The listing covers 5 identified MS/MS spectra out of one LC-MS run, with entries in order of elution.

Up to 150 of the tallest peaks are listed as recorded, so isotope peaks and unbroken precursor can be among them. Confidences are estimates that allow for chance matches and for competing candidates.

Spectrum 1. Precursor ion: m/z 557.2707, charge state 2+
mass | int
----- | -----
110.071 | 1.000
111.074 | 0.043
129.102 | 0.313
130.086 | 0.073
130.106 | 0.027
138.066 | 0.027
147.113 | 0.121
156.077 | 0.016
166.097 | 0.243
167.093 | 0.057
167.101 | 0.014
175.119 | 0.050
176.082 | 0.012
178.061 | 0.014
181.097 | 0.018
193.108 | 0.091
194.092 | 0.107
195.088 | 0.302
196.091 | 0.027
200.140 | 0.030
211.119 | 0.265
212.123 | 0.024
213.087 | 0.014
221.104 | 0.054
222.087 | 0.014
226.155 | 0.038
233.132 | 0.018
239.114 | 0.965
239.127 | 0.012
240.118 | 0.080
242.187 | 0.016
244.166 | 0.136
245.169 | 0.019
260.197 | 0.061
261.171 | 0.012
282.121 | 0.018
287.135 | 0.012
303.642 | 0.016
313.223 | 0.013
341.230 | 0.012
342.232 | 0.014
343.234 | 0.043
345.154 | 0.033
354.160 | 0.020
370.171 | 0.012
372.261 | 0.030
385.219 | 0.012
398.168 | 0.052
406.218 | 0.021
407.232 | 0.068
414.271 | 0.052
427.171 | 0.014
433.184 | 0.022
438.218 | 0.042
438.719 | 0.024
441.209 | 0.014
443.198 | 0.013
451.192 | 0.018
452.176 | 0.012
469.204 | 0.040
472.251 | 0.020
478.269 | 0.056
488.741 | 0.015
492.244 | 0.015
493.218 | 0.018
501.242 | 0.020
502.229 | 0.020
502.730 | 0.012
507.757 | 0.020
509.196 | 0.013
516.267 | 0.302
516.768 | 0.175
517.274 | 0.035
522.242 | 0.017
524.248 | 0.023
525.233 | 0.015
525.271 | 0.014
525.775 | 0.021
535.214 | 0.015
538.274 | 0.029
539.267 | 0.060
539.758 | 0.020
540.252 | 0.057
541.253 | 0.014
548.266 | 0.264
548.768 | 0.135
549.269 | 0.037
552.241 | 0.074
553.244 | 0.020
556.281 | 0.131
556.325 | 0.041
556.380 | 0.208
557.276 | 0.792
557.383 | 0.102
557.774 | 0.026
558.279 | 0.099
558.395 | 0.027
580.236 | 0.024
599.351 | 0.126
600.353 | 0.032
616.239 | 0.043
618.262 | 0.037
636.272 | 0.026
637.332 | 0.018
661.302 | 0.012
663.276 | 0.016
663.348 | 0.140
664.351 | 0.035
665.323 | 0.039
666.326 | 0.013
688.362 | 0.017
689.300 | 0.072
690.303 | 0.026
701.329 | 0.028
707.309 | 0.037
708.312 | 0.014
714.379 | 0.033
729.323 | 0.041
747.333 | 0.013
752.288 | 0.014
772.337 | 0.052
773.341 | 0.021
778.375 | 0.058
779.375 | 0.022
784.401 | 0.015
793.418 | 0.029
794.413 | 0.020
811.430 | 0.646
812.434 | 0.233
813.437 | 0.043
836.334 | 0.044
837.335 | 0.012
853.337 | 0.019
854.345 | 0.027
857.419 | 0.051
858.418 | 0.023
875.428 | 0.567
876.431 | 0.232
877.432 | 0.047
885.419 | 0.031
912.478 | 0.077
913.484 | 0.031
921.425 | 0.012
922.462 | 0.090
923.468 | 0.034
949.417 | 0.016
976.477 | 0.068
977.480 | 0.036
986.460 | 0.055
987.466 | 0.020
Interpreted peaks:
110.071	immonium H
111.074	immonium H 13C
129.102	y1-H2O
130.086	y1-NH3
130.106	y1-H2O 13C
147.113	y1
211.119	a2
212.123	a2 13C
213.087	int. PD
221.104	b2-H2O
239.114	b2
240.118	b2 13C
242.187	y2-H2O
260.197	y2
343.234	y3-CH4SO
345.154	b7-H2O²⁺
354.160	b7²⁺
398.168	int. PDGQ
406.218	y8-CH4SO²⁺
407.232	y3
414.271	y4-CH4SO
433.184	b4-H2O
438.218	y8²⁺
438.719	y8²⁺ 13C
451.192	b4
469.204	int. PDGQA
478.269	y4
488.741	y9²⁺
525.271	p-CH4SO²⁺
548.266	p-H2O²⁺
548.768	p-H2O²⁺ 13C
549.269	p-H2O²⁺ 13C2
599.351	y6-CH4SO
600.353	y6-CH4SO 13C
616.239	int. PDGQAM[Oxidation]
618.262	b6-H2O
636.272	b6
663.348	y6
664.351	y6 13C
689.300	b7-H2O
690.303	b7-H2O 13C
707.309	b7
708.312	b7 13C
714.379	y7-CH4SO
778.375	y7
779.375	y7 13C
811.430	y8-CH4SO
812.434	y8-CH4SO 13C
813.437	y8-CH4SO 13C2
836.334	b8-H2O
837.335	b8-H2O 13C
854.345	b8
857.419	y8-H2O
858.418	y8-H2O 13C
875.428	y8
876.431	y8 13C
877.432	y8 13C2
912.478	y9-CH4SO
913.484	y9-CH4SO 13C
949.417	b9-H2O
976.477	y9
977.480	y9 13C
Top hit: HTPDGQAM[Oxidation]LK, near certain
Modified residues: oxidation on M8 | Bond coverage: 8 of 9 | Measured neutral mass: 1112.527 Da

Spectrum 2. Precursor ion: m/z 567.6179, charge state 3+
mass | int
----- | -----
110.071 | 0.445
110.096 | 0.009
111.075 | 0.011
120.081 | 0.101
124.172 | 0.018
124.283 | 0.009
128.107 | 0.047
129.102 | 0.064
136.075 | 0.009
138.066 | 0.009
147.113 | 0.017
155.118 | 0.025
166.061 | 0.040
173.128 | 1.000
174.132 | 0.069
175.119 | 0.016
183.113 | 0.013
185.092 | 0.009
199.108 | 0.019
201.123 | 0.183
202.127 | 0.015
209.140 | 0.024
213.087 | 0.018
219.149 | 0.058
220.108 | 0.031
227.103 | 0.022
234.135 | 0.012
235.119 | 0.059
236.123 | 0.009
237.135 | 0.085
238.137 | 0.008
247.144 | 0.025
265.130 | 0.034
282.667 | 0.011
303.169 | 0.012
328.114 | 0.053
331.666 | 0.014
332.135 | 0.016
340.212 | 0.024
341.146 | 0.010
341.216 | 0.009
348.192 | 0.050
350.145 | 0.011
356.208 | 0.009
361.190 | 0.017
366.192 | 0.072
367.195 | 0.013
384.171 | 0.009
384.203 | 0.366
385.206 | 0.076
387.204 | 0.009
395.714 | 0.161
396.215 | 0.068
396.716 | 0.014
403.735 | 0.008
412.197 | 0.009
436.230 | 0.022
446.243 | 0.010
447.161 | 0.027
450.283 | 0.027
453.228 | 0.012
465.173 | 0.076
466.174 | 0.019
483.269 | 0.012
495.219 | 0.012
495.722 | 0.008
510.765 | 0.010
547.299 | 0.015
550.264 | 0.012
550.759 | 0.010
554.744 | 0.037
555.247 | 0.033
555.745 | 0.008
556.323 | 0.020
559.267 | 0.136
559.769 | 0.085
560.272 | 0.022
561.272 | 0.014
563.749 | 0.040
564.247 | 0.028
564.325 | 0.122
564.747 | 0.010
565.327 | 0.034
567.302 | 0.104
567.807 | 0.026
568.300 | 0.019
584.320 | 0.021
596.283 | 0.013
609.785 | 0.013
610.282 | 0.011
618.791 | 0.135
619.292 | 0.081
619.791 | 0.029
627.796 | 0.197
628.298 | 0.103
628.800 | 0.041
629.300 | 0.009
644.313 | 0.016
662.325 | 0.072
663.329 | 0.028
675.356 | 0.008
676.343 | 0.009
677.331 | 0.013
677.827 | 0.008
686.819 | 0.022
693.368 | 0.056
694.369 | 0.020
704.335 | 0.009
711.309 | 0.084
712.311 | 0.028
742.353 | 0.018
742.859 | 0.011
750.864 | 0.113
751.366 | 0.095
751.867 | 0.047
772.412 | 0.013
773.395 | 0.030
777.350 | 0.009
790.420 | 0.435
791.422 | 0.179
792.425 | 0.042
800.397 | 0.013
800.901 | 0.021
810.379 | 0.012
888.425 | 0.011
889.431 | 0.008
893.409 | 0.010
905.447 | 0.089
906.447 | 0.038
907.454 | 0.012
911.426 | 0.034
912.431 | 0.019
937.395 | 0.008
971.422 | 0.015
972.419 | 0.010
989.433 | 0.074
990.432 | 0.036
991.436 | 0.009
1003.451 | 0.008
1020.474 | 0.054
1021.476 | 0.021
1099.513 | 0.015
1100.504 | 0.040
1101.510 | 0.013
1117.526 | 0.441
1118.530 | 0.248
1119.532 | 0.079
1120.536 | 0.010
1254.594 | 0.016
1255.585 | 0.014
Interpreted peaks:
110.071	immonium H
111.075	immonium H 13C
120.081	immonium F
129.102	y1-H2O
147.113	y1
173.128	a2
174.132	a2 13C
183.113	b2-H2O
185.092	int. PD-CO
199.108	int. PE-CO
201.123	b2
202.127	b2 13C
209.140	int. VH-CO
213.087	int. PD
219.149	int. VF-CO
227.103	int. PE
235.119	int. HP
236.123	int. HP 13C
237.135	int. VH
238.137	int. VH 13C
247.144	int. VF
282.667	y4²⁺
328.114	int. PDD
341.146	int. PEN
348.192	b3
350.145	int. HPD
384.203	int. FVH
385.206	int. FVH 13C
387.204	y6-NH3²⁺
395.714	y6²⁺
396.215	y6²⁺ 13C
396.716	y6²⁺ 13C2
450.283	y3
453.228	y7²⁺
465.173	int. HPDD
466.174	int. HPDD 13C
483.269	int. VFVH
547.299	y4-NH3
550.264	y9-H2O²⁺
550.759	y9-NH3²⁺
556.323	a5
559.267	y9²⁺
559.769	y9²⁺ 13C
560.272	y9²⁺ 13C2
564.325	y4
565.327	y4 13C
584.320	b5
618.791	y10-H2O²⁺
619.292	y10-H2O²⁺ 13C
619.791	y10-H2O²⁺ 13C2
627.796	y10²⁺
628.298	y10²⁺ 13C
628.800	y10²⁺ 13C2
629.300	y10²⁺ 13C3
644.313	int. PENFR
675.356	y5-H2O
676.343	y5-NH3
677.331	y11²⁺
677.827	y11²⁺ 13C
693.368	y5
694.369	y5 13C
742.353	y12-NH3²⁺
742.859	y12-NH3²⁺ 13C
750.864	y12²⁺
751.366	y12²⁺ 13C
751.867	y12²⁺ 13C2
772.412	y6-H2O
773.395	y6-NH3
790.420	y6
791.422	y6 13C
792.425	y6 13C2
800.397	y13²⁺
800.901	y13²⁺ 13C
888.425	y7-NH3
889.431	y7-NH3 13C
893.409	b8-H2O
905.447	y7
906.447	y7 13C
907.454	y7 13C2
911.426	b8
912.431	b8 13C
1003.451	y8-NH3
1020.474	y8
1021.476	y8 13C
1099.513	y9-H2O
1100.504	y9-NH3
1101.510	y9-NH3 13C
1117.526	y9
1118.530	y9 13C
1119.532	y9 13C2
1120.536	y9 13C3
1254.594	y10
Top hit: TVFVHPDDPENFRK, near certain
Modified residues: none | Bond coverage: 12 of 13 | Measured neutral mass: 1699.832 Da

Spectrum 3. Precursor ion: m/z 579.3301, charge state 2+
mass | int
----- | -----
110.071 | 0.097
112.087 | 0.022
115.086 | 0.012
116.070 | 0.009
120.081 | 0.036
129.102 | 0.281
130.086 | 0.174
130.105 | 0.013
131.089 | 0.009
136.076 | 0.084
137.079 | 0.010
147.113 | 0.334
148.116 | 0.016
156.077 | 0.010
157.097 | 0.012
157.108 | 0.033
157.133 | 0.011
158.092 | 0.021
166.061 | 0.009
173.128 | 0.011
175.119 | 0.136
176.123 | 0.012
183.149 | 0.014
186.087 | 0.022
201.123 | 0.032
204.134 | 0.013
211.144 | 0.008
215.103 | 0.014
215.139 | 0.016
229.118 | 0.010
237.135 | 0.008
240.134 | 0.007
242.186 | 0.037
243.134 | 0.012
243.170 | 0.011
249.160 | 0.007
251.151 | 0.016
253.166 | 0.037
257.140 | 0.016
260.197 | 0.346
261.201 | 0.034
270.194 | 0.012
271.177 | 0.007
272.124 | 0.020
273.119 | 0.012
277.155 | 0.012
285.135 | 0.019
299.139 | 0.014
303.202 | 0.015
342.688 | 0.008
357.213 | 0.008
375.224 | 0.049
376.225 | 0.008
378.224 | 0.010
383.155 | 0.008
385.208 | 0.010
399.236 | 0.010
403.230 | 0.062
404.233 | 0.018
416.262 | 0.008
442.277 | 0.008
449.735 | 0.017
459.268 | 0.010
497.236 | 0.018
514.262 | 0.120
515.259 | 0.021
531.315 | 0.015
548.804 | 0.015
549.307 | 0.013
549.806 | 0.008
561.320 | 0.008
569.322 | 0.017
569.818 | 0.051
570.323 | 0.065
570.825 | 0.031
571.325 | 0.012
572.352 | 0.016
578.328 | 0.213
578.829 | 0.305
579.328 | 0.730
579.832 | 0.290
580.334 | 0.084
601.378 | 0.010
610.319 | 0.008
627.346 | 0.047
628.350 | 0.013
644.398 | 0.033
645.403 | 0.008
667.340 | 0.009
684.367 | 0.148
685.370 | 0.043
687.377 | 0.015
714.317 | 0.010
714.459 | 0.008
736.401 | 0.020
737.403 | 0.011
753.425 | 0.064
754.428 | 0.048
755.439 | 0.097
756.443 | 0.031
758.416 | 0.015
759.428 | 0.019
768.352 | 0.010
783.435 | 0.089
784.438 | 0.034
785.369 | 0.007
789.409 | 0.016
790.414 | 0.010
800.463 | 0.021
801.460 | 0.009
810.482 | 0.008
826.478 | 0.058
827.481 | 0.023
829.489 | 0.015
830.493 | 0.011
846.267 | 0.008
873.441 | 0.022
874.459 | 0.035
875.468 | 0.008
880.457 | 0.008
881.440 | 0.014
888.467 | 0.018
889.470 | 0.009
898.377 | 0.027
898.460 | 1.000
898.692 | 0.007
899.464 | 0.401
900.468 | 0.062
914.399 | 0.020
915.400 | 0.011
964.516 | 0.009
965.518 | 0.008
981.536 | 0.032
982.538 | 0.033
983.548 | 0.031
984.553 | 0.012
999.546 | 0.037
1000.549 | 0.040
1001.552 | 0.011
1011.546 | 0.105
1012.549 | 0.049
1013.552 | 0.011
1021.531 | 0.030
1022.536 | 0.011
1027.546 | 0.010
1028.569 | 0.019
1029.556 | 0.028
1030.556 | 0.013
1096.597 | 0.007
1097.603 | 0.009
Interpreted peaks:
112.087	immonium R-NH3
129.102	y1-H2O
130.086	y1-NH3
130.105	y1-H2O 13C
131.089	y1-NH3 13C
147.113	y1
148.116	y1 13C
157.097	int. GV
201.123	int. DL-CO
215.103	int. VD
229.118	int. DL
242.186	y2-H2O
243.170	y2-NH3
253.166	b2-NH3
260.197	y2
261.201	y2 13C
270.194	b2
272.124	int. GVD
342.688	b6²⁺
357.213	y3-H2O
375.224	y3
376.225	y3 13C
385.208	int. DLGV
399.236	b3
449.735	b8²⁺
497.236	b4-NH3
514.262	b4
531.315	y5
570.323	p-H2O²⁺
570.825	p-H2O²⁺ 13C
571.325	p-H2O²⁺ 13C2
579.328	p²⁺
579.832	p²⁺ 13C
580.334	p²⁺ 13C2
610.319	b5-NH3
627.346	b5
628.350	b5 13C
644.398	y6
645.403	y6 13C
667.340	b6-NH3
684.367	b6
685.370	b6 13C
755.439	a7
756.443	a7 13C
759.428	y7
783.435	b7
784.438	b7 13C
880.457	b8-H2O
881.440	b8-NH3
888.467	y8
889.470	y8 13C
898.460	b8
899.464	b8 13C
900.468	b8 13C2
983.548	a9
984.553	a9 13C
1011.546	b9
1012.549	b9 13C
1013.552	b9 13C2
1027.546	y9-NH3
Top hit: IREDLGVDLK, near certain
Modified residues: none | Bond coverage: 8 of 9 | Measured neutral mass: 1156.646 Da

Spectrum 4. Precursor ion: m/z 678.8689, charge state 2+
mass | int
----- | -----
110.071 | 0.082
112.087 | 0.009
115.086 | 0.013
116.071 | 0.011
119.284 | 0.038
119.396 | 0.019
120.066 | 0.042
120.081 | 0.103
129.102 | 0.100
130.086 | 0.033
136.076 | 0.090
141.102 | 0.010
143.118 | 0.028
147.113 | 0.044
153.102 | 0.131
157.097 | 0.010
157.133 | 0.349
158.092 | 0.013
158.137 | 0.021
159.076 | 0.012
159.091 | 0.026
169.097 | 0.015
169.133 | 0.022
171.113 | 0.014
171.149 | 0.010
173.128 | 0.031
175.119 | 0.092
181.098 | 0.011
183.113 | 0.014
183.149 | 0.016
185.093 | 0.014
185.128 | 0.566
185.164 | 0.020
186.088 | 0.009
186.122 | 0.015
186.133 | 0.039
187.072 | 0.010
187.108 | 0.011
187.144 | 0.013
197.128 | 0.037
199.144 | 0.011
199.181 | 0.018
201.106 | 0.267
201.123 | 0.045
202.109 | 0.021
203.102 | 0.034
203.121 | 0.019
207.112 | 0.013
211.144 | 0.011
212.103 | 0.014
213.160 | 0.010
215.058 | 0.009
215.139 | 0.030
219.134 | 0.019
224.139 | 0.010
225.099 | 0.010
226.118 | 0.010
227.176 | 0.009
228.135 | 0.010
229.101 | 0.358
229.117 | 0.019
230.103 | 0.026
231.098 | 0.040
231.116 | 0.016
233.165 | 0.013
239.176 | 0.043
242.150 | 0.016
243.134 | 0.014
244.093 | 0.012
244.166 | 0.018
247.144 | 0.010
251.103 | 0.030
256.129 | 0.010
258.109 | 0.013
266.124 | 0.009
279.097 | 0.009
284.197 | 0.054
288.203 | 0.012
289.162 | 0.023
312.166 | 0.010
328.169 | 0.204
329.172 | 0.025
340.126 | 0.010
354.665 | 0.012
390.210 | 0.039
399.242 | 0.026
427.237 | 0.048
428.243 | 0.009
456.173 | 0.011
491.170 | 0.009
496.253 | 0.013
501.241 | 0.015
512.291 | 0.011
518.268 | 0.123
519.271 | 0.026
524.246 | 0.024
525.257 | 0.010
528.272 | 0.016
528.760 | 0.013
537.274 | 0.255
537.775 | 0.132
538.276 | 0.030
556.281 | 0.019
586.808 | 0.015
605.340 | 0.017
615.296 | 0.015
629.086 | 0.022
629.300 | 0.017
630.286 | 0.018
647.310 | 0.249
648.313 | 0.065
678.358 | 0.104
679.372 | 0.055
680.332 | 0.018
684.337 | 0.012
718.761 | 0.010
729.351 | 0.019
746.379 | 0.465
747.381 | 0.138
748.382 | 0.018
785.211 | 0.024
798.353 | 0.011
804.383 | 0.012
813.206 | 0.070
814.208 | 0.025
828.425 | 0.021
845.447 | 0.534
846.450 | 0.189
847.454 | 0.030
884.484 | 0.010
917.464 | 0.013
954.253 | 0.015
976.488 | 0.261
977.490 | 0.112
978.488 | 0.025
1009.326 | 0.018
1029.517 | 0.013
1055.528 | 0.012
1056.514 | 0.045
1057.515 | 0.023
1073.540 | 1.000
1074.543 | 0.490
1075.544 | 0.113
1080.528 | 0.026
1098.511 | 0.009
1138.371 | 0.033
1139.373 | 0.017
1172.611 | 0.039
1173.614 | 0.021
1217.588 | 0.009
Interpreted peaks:
112.087	immonium R-NH3
157.133	a2
158.092	y1-NH3
158.137	a2 13C
169.133	int. VP-CO
171.149	int. VV-CO
175.119	y1
185.128	b2
185.164	int. LV-CO
197.128	int. VP
199.144	int. VV
201.106	int. PM-CO
201.123	int. VE-CO
202.109	int. PM-CO 13C
203.121	int. MV-CO
213.160	int. LV
229.101	int. PM
229.117	int. VE
230.103	int. PM 13C
231.116	int. MV
258.109	int. EQ
284.197	b3
289.162	y2
328.169	int. VPM
329.172	int. VPM 13C
390.210	y3
427.237	int. VPMV
428.243	int. VPMV 13C
501.241	y4-NH3
512.291	b5
518.268	y4
519.271	y4 13C
528.272	y9-H2O²⁺
528.760	y9-NH3²⁺
537.274	y9²⁺
537.775	y9²⁺ 13C
538.276	y9²⁺ 13C2
556.281	int. PMVVE
586.808	y10²⁺
629.300	y5-H2O
630.286	y5-NH3
647.310	y5
648.313	y5 13C
684.337	int. PMVVEQ
729.351	y6-NH3
746.379	y6
747.381	y6 13C
748.382	y6 13C2
828.425	y7-NH3
845.447	y7
846.450	y7 13C
847.454	y7 13C2
976.488	y8
977.490	y8 13C
978.488	y8 13C2
1055.528	y9-H2O
1056.514	y9-NH3
1057.515	y9-NH3 13C
1073.540	y9
1074.543	y9 13C
1075.544	y9 13C2
1172.611	y10
1173.614	y10 13C
Top hit: ALVPMVVEQTNR, near certain
Modified residues: none | Bond coverage: 10 of 11 | Measured neutral mass: 1355.723 Da

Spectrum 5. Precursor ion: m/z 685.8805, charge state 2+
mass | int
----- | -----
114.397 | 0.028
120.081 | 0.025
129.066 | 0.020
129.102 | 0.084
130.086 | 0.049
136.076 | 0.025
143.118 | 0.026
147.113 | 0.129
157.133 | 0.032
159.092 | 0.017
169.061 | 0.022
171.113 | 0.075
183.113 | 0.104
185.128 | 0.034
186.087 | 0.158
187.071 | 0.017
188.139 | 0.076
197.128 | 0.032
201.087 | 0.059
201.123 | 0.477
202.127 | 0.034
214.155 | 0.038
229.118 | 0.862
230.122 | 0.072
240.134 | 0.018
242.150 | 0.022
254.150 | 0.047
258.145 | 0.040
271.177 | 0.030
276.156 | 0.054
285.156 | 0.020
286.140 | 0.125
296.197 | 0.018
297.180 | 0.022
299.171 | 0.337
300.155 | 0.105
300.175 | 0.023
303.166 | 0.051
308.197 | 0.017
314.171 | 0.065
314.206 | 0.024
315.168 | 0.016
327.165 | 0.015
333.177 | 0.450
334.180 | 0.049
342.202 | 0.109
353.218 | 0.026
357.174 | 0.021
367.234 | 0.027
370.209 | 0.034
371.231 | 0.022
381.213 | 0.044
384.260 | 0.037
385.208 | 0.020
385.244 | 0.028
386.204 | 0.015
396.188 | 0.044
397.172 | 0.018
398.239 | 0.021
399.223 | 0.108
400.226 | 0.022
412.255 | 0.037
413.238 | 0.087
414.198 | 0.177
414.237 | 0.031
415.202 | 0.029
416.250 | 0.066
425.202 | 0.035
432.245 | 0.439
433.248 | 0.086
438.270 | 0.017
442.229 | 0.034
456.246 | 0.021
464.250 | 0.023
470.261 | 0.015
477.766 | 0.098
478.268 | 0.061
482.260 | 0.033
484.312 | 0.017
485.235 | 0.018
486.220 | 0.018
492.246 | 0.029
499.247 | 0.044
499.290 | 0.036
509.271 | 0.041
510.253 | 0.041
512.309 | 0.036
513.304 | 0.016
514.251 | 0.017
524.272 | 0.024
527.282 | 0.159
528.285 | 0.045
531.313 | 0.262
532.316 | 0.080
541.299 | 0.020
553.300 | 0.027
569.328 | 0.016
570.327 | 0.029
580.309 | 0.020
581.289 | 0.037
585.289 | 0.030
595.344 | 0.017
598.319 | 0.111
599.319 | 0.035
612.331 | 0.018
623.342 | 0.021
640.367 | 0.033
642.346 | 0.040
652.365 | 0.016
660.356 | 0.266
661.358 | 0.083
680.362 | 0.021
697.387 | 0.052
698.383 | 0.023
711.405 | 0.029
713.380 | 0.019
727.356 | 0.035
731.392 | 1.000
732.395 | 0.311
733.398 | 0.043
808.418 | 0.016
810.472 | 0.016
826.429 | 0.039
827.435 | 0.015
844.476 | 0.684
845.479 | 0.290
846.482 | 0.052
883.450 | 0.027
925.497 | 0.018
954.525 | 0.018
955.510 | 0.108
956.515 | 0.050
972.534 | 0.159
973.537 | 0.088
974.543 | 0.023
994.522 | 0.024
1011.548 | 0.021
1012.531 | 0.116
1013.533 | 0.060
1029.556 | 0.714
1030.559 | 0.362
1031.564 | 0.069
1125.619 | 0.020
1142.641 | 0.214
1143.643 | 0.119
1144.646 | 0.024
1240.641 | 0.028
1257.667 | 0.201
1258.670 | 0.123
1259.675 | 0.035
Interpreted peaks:
129.102	y1-H2O
130.086	y1-NH3
143.118	int. LG-CO
147.113	y1
157.133	int. IA-CO
169.061	int. GE-H2O
171.113	int. LG
185.128	int. IA
186.087	int. GQ
187.071	int. GE
201.087	int. AE
201.123	a2
202.127	a2 13C
214.155	int. QI-CO
229.118	b2
230.122	b2 13C
242.150	int. QI
258.145	y2-H2O
276.156	y2
286.140	int. DLG
299.171	int. LGQ
300.155	int. AEV
300.175	int. LGQ 13C
314.171	int. IAE
314.206	a3
315.168	y3-H2O
333.177	y3
334.180	y3 13C
342.202	b3
370.209	int. GQIA
371.231	a4
381.213	b4-H2O
385.208	int. EVVG
399.223	b4
400.226	b4 13C
412.255	int. LGQI
413.238	int. IAEV
414.198	int. DLGQ
414.237	y4-H2O
415.202	int. DLGQ 13C
432.245	y4
433.248	y4 13C
442.229	int. QIAE
477.766	y9-H2O²⁺
478.268	y9-H2O²⁺ 13C
499.290	a5
509.271	b5-H2O
510.253	b5-NH3
513.304	y5-H2O
527.282	b5
528.285	b5 13C
531.313	y5
532.316	y5 13C
623.342	b6-NH3
640.367	b6
642.346	y6-H2O
660.356	y6
661.358	y6 13C
711.405	b7
713.380	y7-H2O
731.392	y7
732.395	y7 13C
733.398	y7 13C2
844.476	y8
845.479	y8 13C
846.482	y8 13C2
954.525	y9-H2O
955.510	y9-NH3
956.515	y9-NH3 13C
972.534	y9
973.537	y9 13C
974.543	y9 13C2
1011.548	y10-H2O
1012.531	y10-NH3
1013.533	y10-NH3 13C
1029.556	y10
1030.559	y10 13C
1031.564	y10 13C2
1125.619	y11-NH3
1142.641	y11
1143.643	y11 13C
1144.646	y11 13C2
1240.641	y12-NH3
1257.667	y12
1258.670	y12 13C
1259.675	y12 13C2
Top hit: IDLGQIAEVVGEK, near certain
Modified residues: none | Bond coverage: 12 of 12 | Measured neutral mass: 1369.746 Da

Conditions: The peptides result from digestion with trypsin. Note that the data were acquired on Orbitrap Exploris 480 with HCD fragmentation.